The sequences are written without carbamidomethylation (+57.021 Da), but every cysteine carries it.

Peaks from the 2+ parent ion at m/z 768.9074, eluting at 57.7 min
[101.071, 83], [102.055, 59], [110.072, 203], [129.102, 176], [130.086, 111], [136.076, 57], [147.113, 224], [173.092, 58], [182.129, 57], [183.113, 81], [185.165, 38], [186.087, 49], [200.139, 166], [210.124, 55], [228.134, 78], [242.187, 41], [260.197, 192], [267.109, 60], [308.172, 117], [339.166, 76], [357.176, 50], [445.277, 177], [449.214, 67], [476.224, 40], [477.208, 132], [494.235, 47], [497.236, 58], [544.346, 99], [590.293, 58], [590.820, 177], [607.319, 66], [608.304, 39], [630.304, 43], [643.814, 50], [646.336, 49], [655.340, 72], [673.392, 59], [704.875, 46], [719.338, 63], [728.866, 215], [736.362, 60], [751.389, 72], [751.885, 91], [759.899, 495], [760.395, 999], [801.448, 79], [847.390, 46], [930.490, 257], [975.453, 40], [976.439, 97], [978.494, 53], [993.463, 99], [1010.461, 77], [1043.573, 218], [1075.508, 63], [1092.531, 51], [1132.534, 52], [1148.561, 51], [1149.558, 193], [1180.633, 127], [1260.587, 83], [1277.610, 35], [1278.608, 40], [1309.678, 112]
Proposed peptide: QVEHLEQQ[+0.9840]VGQLK - 95%
Bond coverage: 12 of 12
Source protein: Involucrin (IVL, P07476)
Measured neutral mass: 1535.800 Da
Matched peaks:
a1: 101.071
imm. E: 102.055
imm. H: 110.072
y1-H2O: 129.102
y1-NH3: 130.086
y1: 147.113
int GQ: 186.087
a2: 200.139
b2-H2O: 210.124
b2: 228.134
y2-H2O: 242.187
y2: 260.197
int EH: 267.109
b3-H2O: 339.166
b3: 357.176
y4: 445.277
b4-H2O: 476.224
b4-NH3: 477.208
b4: 494.235
b8(2+): 497.236
y5: 544.346
b5-NH3: 590.293
y10(2+): 590.820
b5: 607.319
b11-H2O(2+): 630.304
y11-H2O(2+): 646.336
y11(2+): 655.340
y6: 673.392
y12(2+): 704.875
b6-NH3: 719.338
b6: 736.362
precursor-H2O(2+): 759.899
precursor-NH3(2+): 760.395
y7: 801.448
b7-NH3: 847.390
y8: 930.490
b8-H2O: 975.453
b8-NH3: 976.439
b8: 993.463
y9: 1043.573
b9-NH3: 1075.508
b9: 1092.531
b10-NH3: 1132.534
b10: 1149.558
y10: 1180.633
b11-NH3: 1260.587
b11: 1277.610
b11+i: 1278.608
y11: 1309.678

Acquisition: Source species: Homo sapiens. Conditions of this sample: material: saliva; clinical group: healthy; fraction: 8. Proteins were digested with trypsin. Fragmented by HCD.